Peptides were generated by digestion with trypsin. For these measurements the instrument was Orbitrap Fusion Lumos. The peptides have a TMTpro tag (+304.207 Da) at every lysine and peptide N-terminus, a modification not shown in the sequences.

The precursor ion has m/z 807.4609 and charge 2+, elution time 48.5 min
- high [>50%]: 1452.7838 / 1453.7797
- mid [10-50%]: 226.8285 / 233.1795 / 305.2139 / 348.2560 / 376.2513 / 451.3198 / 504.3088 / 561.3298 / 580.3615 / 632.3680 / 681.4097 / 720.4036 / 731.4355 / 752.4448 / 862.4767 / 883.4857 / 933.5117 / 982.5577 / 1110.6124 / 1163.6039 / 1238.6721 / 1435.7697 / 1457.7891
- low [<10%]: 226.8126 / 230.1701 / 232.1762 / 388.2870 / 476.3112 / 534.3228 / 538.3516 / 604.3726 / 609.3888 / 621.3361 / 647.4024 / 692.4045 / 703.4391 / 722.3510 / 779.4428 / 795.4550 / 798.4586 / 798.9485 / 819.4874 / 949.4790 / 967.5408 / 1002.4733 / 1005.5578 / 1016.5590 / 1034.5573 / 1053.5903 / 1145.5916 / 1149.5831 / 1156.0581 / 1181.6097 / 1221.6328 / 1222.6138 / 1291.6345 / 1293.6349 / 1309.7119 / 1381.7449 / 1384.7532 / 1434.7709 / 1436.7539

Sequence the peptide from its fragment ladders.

The neutral mass is 1612.907 Da for the 2+ precursor at m/z 807.4609.

The y ladder begins at 19.018 (water plus a proton) and is read from the C-terminus:
y1 451.3198: +432.3020 = K(+304.21)
y2 580.3615: +129.0417 = E
y3 681.4097: +101.0482 = T
y4 752.4448: +71.0351 = A
y5 883.4857: +131.0409 = M
y6 982.5577: +99.0720 = V
y7 1053.5903: +71.0326 = A
y8 1110.6124: +57.0221 = G
y9 1238.6721: +128.0597 = Q
From the last y ion to the whole peptide (MH+): 375.24 = A with the terminal +304.21

Stepping through the b ions from the N-terminus, beginning from a proton (1.007):
b1 376.2513: +375.2440 = A with the terminal +304.21
b2 504.3088: +128.0575 = Q
b3 561.3298: +57.0210 = G
b4 632.3680: +71.0382 = A
b5 731.4355: +99.0675 = V
b6 862.4767: +131.0412 = M
b7 933.5117: +71.0350 = A
b8 1034.5573: +101.0456 = T
b9 1163.6039: +129.0466 = E
End of the b ladder to MH+ - H2O: 432.30 = K(+304.21)

Peptide: AQGAVMATEK | calculated mass: 1612.910 Da.

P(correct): 99%
Peak identities: cleaved tag 305.2139, a1 348.2560, b1 376.2513, y1 451.3198, a2 476.3112, b2 504.3088, b3 561.3298, y2 580.3615, a4 604.3726, b4 632.3680, y3 681.4097, a5 703.4391, b5 731.4355, y4 752.4448, precursor-18^2 798.4586, precursor-17^2 798.9485, b6 862.4767, y5 883.4857, b7 933.5117, y6 982.5577, b8-18 1016.5590, b8 1034.5573, y7 1053.5903, y8 1110.6124, b9-18 1145.5916, b9 1163.6039, y9 1238.6721